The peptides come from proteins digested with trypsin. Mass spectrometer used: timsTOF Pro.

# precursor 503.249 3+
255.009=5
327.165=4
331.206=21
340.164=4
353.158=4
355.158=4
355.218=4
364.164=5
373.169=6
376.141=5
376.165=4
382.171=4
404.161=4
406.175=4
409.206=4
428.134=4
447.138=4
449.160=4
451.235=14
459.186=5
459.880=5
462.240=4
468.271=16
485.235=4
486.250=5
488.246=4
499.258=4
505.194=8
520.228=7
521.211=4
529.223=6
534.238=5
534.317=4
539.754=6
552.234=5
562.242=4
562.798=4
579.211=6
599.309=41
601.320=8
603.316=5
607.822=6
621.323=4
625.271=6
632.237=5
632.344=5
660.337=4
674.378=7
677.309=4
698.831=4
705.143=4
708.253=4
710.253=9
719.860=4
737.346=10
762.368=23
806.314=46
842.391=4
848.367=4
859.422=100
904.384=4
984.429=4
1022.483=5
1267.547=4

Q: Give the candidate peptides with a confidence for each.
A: IKEDYPYMHGVR 99%

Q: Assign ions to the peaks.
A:
m/z 331.21: y_3
m/z 373.17: y_6-NH3++
m/z 451.24: y_4-NH3
m/z 468.27: y_4
m/z 486.25: b_4
m/z 505.19: internal EDYP
m/z 529.22: internal PYMH
m/z 599.31: y_5
m/z 625.27: y_10-NH3++
m/z 762.37: y_6
m/z 842.39: y_7-NH3
m/z 859.42: y_7
m/z 1022.48: y_8

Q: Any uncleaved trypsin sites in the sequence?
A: 1 missed, following K2.

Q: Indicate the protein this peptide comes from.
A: Alpha-2-macroglobulin-like (LOC115163262, A0A673WAN8, Salmo trutta), residues 423 to 434.

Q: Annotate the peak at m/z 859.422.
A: m/z 859.422 is due to y_7, that is, the last 7 residues (PYMHGVR), charge 1+.